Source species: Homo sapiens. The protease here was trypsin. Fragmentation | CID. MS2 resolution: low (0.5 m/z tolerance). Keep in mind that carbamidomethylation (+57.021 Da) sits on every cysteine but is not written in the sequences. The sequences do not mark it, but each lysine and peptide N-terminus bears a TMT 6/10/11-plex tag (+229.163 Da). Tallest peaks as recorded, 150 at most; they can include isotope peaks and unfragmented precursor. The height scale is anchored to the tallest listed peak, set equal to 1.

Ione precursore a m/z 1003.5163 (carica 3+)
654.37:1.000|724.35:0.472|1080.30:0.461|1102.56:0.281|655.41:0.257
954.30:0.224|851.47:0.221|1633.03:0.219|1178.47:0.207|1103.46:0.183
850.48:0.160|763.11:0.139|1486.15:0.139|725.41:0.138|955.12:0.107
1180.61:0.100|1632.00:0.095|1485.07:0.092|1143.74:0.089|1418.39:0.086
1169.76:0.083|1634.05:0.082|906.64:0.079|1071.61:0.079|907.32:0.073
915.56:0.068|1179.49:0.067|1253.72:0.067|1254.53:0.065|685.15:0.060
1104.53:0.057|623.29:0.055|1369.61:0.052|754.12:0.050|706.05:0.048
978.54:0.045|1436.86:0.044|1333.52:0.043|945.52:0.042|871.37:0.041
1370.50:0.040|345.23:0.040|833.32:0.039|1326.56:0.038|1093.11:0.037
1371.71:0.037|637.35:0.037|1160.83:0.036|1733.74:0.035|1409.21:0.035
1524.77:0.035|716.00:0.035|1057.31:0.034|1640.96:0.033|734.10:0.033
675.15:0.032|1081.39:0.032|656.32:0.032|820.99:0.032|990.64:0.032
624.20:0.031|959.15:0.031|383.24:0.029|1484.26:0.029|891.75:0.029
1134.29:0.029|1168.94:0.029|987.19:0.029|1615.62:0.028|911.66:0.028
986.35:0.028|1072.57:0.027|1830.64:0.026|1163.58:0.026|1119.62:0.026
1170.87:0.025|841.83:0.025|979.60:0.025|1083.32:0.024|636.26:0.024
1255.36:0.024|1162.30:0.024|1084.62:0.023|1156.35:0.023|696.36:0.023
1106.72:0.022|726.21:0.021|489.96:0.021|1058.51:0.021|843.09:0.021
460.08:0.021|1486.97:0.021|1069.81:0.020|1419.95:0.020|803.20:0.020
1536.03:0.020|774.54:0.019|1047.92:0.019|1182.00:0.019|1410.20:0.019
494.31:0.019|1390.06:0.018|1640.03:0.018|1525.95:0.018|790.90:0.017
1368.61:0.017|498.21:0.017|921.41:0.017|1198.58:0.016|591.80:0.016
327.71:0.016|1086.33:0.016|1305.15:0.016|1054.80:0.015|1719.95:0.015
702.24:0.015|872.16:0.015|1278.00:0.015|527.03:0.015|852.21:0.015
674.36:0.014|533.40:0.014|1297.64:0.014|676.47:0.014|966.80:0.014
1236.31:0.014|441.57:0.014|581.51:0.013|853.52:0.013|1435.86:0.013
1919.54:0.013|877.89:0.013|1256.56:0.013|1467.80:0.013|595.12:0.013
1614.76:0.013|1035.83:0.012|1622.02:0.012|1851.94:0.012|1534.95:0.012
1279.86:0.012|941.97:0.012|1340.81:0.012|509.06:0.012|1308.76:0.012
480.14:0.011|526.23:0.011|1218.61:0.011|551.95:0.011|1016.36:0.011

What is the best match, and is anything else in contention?
TYETPPPSPGLDPTFSNQPVPPDAVR
Assignment confidence: confident, 99%

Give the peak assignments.
mz,ion
654.37,y6
724.35,b4
1080.30,b18(2+)
1102.56,b8
655.41,y6+i
954.30,y18(2+)
1178.47,b20(2+)
1103.46,b8+i
850.48,y8
763.11,y14(2+)
725.41,b4+i
915.56,b15(2+)
623.29,b3
978.54,y9
345.23,y3
637.35,y6-NH3
1524.77,y14
959.15,b16(2+)
979.60,y9+i
1084.62,b8-H2O
696.36,a4
1525.95,y14+i

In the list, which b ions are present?
b3, b4, b8, b15, b16, b18 and b20.

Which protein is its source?
MAGUK p55 subfamily member 2 (MPP2, Q14168), residues 138 to 163.